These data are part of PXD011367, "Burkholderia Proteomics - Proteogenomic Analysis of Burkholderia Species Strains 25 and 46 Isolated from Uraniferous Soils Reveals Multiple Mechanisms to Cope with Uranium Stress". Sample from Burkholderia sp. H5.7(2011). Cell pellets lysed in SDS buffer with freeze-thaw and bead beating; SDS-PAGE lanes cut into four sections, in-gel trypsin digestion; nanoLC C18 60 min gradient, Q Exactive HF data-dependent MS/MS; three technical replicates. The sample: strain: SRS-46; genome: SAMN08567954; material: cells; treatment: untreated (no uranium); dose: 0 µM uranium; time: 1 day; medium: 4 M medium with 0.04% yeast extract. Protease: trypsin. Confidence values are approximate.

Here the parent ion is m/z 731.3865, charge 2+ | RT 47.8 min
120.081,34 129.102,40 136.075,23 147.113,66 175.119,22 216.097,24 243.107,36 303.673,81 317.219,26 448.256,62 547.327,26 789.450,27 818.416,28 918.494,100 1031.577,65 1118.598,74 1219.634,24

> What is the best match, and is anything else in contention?
AGNTSLEEIVMAVK
Confidence in the match: 99%

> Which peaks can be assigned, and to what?
y1-H2O at 129.102; y1 at 147.113; int. NT at 216.097; b3 at 243.107; y3 at 317.219; y4 at 448.256; y5 at 547.327; y7 at 789.450; y8 at 918.494; y9 at 1031.577; y10 at 1118.598

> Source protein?
2-isopropylmalate synthase (leuA_2, A0A102QCA8, Burkholderia cepacia), residues 237 to 250 (other genes whose proteins hold it: 2).

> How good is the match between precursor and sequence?
Against the calculated m/z of 731.3845, the error is +2.7 ppm.

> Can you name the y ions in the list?
y1, y3, y4, y5, y7, y8, y9 and y10.

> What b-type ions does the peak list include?
b3.